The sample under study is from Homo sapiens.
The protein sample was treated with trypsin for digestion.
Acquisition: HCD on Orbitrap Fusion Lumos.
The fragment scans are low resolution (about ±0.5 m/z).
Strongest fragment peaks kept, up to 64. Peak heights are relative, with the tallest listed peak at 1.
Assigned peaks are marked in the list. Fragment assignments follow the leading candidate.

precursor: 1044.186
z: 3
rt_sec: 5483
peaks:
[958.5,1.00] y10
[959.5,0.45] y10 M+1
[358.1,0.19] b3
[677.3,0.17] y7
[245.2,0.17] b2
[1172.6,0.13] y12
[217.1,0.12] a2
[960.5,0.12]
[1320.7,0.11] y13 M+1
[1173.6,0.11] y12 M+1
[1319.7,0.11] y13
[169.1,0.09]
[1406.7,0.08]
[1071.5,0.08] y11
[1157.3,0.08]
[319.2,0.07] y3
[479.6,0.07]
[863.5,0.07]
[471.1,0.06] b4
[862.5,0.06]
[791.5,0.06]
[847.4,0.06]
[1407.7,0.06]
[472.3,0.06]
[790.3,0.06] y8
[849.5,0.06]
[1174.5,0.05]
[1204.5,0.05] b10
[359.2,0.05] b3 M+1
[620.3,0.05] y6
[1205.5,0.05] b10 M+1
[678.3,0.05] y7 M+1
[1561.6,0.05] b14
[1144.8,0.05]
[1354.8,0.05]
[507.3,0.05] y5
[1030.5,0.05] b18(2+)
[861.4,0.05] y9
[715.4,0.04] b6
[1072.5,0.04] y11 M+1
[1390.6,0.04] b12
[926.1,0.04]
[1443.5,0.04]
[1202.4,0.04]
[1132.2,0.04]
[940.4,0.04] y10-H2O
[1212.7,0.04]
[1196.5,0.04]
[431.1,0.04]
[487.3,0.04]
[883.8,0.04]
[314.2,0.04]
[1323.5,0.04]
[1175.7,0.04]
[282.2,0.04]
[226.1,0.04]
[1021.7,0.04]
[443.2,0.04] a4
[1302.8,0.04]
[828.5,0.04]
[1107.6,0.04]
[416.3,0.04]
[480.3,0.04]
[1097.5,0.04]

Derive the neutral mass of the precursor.
3129.536 Da, i.e. (m/z − 1.00728) × 3.

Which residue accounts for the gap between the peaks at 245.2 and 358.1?
Measured gap 112.9 versus residue mass 113.1: a match to leucine or isoleucine (L/I).

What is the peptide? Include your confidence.
MLLIEDMTKEDAGNYSFTIPALGLSTSGR
Confidence: confident

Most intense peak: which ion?
m/z 958.5 represents y10, namely the last 10 residues (PALGLSTSGR), charge 1+.

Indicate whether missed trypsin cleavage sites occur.
1; cleavage was missed after K9.

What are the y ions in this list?
y3, y5, y6, y7, y8, y9, y10, y11, y12 and y13.